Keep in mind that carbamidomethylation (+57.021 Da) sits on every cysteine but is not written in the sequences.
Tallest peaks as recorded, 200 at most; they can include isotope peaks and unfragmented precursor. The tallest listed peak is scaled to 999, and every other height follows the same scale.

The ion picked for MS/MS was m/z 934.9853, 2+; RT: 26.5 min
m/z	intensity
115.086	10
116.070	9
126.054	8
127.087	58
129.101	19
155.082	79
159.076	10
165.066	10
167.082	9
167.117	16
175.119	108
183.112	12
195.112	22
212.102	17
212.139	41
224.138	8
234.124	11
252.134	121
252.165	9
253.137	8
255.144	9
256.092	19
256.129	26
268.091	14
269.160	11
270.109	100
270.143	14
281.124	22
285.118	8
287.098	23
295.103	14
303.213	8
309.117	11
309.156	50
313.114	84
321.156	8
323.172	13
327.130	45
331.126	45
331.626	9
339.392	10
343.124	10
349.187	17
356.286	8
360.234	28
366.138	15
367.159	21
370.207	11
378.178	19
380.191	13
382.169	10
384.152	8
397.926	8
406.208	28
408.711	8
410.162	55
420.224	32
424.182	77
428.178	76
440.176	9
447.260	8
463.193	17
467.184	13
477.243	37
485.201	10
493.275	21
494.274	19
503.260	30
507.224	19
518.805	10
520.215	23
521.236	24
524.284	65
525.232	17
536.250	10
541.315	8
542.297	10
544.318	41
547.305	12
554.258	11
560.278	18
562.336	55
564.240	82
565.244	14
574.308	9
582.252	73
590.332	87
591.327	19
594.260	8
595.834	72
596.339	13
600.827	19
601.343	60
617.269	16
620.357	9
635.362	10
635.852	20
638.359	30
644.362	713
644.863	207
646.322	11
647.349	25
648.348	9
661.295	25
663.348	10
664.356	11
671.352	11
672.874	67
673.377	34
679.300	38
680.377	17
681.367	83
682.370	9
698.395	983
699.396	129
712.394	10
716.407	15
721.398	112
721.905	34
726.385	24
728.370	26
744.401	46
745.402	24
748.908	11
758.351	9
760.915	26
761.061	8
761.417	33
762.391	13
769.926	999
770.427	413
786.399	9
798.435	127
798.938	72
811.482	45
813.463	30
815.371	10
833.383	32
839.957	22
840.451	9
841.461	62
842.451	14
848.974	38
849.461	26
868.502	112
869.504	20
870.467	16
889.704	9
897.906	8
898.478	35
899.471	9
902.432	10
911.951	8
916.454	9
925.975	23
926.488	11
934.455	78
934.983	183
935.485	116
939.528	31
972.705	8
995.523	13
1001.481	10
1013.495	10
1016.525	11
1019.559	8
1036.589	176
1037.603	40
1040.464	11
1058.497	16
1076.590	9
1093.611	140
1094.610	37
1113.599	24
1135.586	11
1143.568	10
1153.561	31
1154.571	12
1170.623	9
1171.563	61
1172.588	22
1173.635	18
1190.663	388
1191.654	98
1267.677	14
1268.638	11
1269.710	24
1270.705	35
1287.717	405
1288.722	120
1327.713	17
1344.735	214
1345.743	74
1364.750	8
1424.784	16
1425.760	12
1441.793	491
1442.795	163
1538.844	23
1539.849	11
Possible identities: {"GDTGPPGPPGPAGIPGPSGKR": 0.99}
PTMs: none; Mass error: +1.1 ppm; Cleavages seen: 18 of 20; Stretches of unproven order: G1-T3
Labelled peaks:
127.087,int GP-CO
155.082,int GP
159.076,int TG
167.117,int PP-CO
175.119,y_1
195.112,int PP
252.134,int GPP
253.137,int GPP isotope
256.092,b_3-H2O
256.129,int TGP
303.213,y_2
309.156,int GPPG
313.114,b_4-H2O
323.172,int PGPA
331.126,b_4
349.187,int PPGP
360.234,y_3
370.207,int PSGK
380.191,int PGPAG
406.208,int PGPPG
410.162,b_5-H2O
420.224,int PPGPA
428.178,b_5
447.260,y_4
477.243,int PPGPAG
493.275,int PGPAGI
503.260,int PPGPPG
507.224,b_6-H2O
518.805,y_11^2
524.284,int PGPSGK
525.232,b_6
544.318,y_5
547.305,y_12^2
554.258,a_7
564.240,b_7-H2O
565.244,b_7-H2O isotope
582.252,b_7
595.834,y_13^2
596.339,y_13^2 isotope
601.343,y_6
635.362,y_14-H2O^2
635.852,y_14-NH3^2
644.362,y_14^2
644.863,y_14^2 isotope
661.295,b_8-H2O
664.356,y_15-NH3^2
672.874,y_15^2
673.377,y_15^2 isotope
679.300,b_8
680.377,y_7-H2O
681.367,y_7-NH3
682.370,y_7-NH3 isotope
698.395,y_7
699.396,y_7 isotope
712.394,y_16-H2O^2
721.398,y_16^2
721.905,y_16^2 isotope
758.351,b_9-H2O
760.915,y_17-H2O^2
761.417,y_17-NH3^2
769.926,y_17^2
770.427,y_17^2 isotope
798.435,y_18^2
798.938,y_18^2 isotope
811.482,y_8
815.371,b_10-H2O
833.383,b_10
839.957,y_19-H2O^2
840.451,y_19-H2O^2 isotope
868.502,y_9
869.504,y_9 isotope
925.975,precursor-H2O^2
934.983,precursor^2
935.485,precursor^2 isotope
939.528,y_10
1001.481,b_12
1019.559,y_11-NH3
1036.589,y_11
1040.464,b_13-H2O
1058.497,b_13
1076.590,y_12-NH3
1093.611,y_12
1094.610,y_12 isotope
1153.561,b_14-H2O
1154.571,b_14-H2O isotope
1171.563,b_14
1173.635,y_13-NH3
1190.663,y_13
1268.638,b_15
1269.710,y_14-H2O
1270.705,y_14-NH3
1287.717,y_14
1288.722,y_14 isotope
1327.713,y_15-NH3
1344.735,y_15
1345.743,y_15 isotope
1424.784,y_16-NH3
1441.793,y_16
1442.795,y_16 isotope
1538.844,y_17
1539.849,y_17 isotope

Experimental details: The sample: run type: standard. Which fragmentation method? HCD. The peptides are synthetic standards.